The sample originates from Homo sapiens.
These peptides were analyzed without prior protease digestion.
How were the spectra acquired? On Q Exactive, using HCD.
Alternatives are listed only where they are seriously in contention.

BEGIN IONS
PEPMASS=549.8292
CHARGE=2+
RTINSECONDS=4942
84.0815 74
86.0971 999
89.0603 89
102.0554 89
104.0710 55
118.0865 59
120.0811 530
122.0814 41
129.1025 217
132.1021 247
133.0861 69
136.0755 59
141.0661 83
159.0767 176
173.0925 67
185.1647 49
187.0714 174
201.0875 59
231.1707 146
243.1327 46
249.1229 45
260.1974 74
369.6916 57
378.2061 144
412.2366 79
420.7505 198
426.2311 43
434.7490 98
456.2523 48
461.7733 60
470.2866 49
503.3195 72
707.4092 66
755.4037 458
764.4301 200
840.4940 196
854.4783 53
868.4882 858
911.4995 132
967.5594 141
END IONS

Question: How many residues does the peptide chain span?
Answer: Residue count: 9.

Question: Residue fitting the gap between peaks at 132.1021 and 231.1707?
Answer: Taking the difference yields 99.0686, in agreement with valine (V), residue mass 99.0684.

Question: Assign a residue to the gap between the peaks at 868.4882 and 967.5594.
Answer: Spacing 99.0712 -> valine (V), residue mass 99.0684.

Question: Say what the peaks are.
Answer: 132.1021 is y1 | 231.1707 is y2 | 243.1327 is b2 | 755.4037 is b6 | 378.2061 is b6^2 | 868.4882 is b7 | 434.7490 is b7^2 | 967.5594 is b8 | 369.6916 is b6-NH3^2 | 426.2311 is b7-NH3^2 | 840.4940 is a7 | 86.0971 is immonium L/I | 102.0554 is immonium E

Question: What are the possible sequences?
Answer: {"LERELNLVL": 0.99}